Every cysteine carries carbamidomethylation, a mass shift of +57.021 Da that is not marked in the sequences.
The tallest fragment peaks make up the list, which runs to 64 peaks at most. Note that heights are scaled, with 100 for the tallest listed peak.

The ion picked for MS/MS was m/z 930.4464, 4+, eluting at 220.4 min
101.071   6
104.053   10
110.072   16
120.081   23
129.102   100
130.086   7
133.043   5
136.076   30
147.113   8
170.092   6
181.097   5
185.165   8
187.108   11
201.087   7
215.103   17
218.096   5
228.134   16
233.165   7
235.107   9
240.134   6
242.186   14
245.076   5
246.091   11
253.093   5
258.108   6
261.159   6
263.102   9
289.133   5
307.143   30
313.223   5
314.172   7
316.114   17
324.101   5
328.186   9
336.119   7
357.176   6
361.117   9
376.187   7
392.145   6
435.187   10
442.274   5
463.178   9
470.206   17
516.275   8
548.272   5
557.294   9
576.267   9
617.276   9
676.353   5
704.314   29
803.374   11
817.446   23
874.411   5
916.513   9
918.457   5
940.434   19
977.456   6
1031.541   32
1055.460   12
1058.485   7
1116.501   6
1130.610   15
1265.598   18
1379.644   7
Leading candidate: LKAEDFIVDVINMDYGMQEKNPIDHVSFYCK, probability 0.99
Mods: only the fixed ones; Molecular formula: C166H252N40O51S3; Calculated mass: 3717.7517 Da; Precursor error: +1.3 ppm; Precursor neutral mass: 3717.756 Da
Assignments: [(147.113, "y1"), (307.143, "y2"), (470.206, "y3"), (617.276, "y4"), (704.314, "y5"), (803.374, "y6"), (940.434, "y7"), (1055.460, "y8"), (1265.598, "y10"), (1379.644, "y11"), (1058.485, "y17++"), (242.186, "b2"), (313.223, "b3"), (557.294, "b5"), (817.446, "b7"), (916.513, "b8"), (1031.541, "b9"), (516.275, "b9++"), (1130.610, "b10"), (129.102, "y1-H2O"), (130.086, "y1-NH3"), (289.133, "y2-H2O"), (576.267, "y9-NH3++"), (874.411, "y14-NH3++"), (187.108, "internal VS"), (201.087, "internal AE"), (215.103, "internal VD"), (218.096, "internal NM-CO"), (228.134, "internal IN"), (233.165, "internal FI-CO"), (235.107, "internal SF"), (245.076, "internal ED"), (246.091, "internal NM"), (253.093, "internal DH"), (258.108, "internal QE"), (261.159, "internal FI"), (263.102, "internal DF"), (314.172, "internal VDV"), (316.114, "internal AED"), (324.101, "internal YC"), (328.186, "internal IVD"), (336.119, "internal DYG"), (361.117, "internal NMD"), (376.187, "internal DFI"), (392.145, "internal EDF"), (101.071, "immonium Q"), (104.053, "immonium M"), (110.072, "immonium H"), (120.081, "immonium F"), (133.043, "immonium C(cam)"), (136.076, "immonium Y")]

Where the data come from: The sample was prepared from Homo sapiens. The sample: material: peripheral blood mononuclear cells; treatment: untreated control; extract: nuclear proteins; method: Q Exactive LC-MS/MS. The digesting enzyme was trypsin. Fragmentation technique: HCD.